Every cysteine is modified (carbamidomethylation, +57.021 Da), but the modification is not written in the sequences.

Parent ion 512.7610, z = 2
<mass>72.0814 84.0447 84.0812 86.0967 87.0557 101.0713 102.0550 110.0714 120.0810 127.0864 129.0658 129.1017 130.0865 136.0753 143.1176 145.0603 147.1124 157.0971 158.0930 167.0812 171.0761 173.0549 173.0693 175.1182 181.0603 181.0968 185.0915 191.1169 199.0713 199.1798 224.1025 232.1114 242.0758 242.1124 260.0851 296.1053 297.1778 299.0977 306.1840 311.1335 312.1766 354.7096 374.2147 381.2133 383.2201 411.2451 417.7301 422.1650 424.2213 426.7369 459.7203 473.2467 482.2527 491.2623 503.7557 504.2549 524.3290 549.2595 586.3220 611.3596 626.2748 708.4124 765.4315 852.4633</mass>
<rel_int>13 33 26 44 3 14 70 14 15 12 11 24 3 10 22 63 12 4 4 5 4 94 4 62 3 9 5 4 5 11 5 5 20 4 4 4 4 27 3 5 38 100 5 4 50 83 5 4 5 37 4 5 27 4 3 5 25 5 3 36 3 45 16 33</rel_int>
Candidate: [+43.0058]-ESGPSIVHR - 99%
Monoisotopic mass: 1023.5098 Da | Error: -2.3 ppm | Bonds covered: 8 of 8 | Measured neutral mass: 1023.507 Da | Residues the ladder does not order: none
Fragment ions: 354.7096 = y6^2, 173.0549 = b1, 411.2451 = y3, 102.0550 = Imm-E, 145.0603 = a1, 175.1182 = y1, 383.2201 = y7^2, 708.4124 = y6, 86.0967 = Imm-L/I, 312.1766 = y2, 426.7369 = y8^2, 611.3596 = y5, 852.4633 = y8, 84.0447 = Imm-E-18, 299.0977 = b3-18, 524.3290 = y4, 242.0758 = b2-18, 765.4315 = y7, 110.0714 = Imm-H, 72.0814 = Imm-V, 185.0915 = int PS, 224.1025 = int SGP-18, 374.2147 = y7-18^2, 417.7301 = y8-18^2, 167.0812 = int PS-18, 297.1778 = y5-18^2, 157.0971 = int PS-28, 260.0851 = b2, 158.0930 = y1-17, 242.1124 = int SGP, 306.1840 = y5^2, 503.7557 = precursor-18^2

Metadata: Taxonomy: Homo sapiens. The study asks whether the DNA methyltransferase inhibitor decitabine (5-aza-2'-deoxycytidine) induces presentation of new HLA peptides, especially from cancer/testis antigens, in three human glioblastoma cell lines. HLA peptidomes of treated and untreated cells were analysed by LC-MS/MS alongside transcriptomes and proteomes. Sample details: material: glioblastoma cell line cells. Dissociation method: HCD.